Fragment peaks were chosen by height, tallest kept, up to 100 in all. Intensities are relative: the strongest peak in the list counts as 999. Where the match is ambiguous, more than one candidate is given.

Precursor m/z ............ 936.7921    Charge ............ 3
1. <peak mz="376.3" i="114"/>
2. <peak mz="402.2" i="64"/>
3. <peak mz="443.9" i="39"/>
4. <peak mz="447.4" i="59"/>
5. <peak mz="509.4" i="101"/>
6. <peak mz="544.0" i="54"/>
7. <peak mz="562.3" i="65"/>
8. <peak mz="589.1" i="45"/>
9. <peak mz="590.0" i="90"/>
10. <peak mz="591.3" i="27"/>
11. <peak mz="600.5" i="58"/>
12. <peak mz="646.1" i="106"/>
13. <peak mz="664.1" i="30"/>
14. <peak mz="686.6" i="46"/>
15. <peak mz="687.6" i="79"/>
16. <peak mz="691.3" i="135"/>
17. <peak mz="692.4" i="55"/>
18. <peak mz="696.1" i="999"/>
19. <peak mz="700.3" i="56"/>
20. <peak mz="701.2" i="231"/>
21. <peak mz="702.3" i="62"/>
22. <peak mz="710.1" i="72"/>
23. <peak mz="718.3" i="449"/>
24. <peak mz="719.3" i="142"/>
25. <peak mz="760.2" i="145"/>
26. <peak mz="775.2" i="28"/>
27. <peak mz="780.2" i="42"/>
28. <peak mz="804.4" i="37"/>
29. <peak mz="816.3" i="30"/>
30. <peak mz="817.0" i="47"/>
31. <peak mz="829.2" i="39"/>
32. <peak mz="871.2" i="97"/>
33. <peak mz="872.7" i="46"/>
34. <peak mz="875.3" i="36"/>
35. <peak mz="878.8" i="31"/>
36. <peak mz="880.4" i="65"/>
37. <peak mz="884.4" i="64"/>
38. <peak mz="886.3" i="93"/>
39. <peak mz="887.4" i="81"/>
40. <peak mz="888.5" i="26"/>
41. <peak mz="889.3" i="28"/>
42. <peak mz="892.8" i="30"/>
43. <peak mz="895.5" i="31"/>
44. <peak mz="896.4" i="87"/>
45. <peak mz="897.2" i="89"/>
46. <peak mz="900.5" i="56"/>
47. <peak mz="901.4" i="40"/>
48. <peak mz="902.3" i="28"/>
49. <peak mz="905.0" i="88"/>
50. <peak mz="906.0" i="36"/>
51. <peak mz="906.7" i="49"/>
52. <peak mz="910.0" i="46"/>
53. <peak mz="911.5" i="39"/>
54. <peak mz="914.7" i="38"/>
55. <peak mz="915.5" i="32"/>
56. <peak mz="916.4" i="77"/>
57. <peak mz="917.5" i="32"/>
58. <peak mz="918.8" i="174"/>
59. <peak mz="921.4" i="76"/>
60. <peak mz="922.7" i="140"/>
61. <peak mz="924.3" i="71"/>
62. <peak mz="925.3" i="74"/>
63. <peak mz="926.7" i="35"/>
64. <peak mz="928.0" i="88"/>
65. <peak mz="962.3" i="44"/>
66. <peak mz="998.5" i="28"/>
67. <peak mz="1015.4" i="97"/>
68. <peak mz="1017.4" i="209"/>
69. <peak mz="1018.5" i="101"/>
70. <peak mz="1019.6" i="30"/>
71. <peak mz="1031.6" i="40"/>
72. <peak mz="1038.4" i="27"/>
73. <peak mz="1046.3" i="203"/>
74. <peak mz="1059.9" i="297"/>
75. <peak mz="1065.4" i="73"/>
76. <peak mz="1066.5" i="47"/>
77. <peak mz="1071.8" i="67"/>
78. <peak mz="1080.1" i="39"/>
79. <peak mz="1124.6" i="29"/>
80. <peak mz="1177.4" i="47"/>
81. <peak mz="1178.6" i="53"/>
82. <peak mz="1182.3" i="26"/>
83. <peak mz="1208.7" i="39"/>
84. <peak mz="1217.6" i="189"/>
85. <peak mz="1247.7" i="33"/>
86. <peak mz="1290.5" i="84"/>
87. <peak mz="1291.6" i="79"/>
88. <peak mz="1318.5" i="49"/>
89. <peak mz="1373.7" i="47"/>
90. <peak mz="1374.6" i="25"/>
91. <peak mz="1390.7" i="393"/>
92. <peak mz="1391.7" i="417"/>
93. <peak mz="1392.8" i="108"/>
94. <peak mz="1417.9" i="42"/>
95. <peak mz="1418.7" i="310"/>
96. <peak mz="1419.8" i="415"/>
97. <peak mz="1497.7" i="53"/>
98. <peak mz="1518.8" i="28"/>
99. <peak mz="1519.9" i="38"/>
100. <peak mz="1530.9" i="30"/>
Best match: [TMT6plex]-DGTSQPAMC[Carbamidomethyl]LQPDIM[Oxidation]NLEDAK[TMT6plex] (confidence 99%)
PTMs: a TMT 6/10/11-plex tag on the N-terminus, carbamidomethylation on C9, oxidation on M15 and a TMT 6/10/11-plex tag on K21
Molecular formula: C111[13C]8H196N28[15N]2O41S3
Calculated monoisotopic mass: 2807.3545 Da
Mass error: -0.0 ppm
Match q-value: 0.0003
Precursor neutral mass: 2807.354 Da
Explained peaks:
| m/z | ion |
|---|---|
| 376.3 | y1 |
| 402.2 | b2 |
| 447.4 | y2 |
| 509.4 | b8^2 |
| 562.3 | y3 |
| 646.1 | b10^2 |
| 691.3 | y4 |
| 692.4 | y4 M+1 |
| 696.1 | y10^2 |
| 700.3 | b5-H2O |
| 701.2 | b5-NH3 or b11-H2O^2 |
| 718.3 | b5 |
| 719.3 | b5 M+1 |
| 760.2 | y11^2 |
| 804.4 | y5 |
| 886.3 | b7 |
| 896.4 | y13^2 |
| 900.5 | y6-H2O |
| 901.4 | y6-H2O M+1 |
| 1017.4 | b8 |
| 1018.5 | b8 M+1 |
| 1046.3 | y16^2 |
| 1059.9 | b17^2 |
| 1065.4 | y7 |
| 1066.5 | y7 M+1 |
| 1177.4 | b9 |
| 1178.6 | y8 |
| 1290.5 | b10 |
| 1291.6 | b10 M+1 |
| 1390.7 | y10 |
| 1391.7 | y10 M+1 |
| 1418.7 | b11 |
| 1518.8 | y11 |

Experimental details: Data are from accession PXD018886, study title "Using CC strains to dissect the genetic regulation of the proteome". The sample originates from Mus musculus. Proteins were digested with trypsin. How were the spectra acquired? On Orbitrap Fusion Lumos, using CID. The fragment scans are low resolution (about ±0.5 m/z).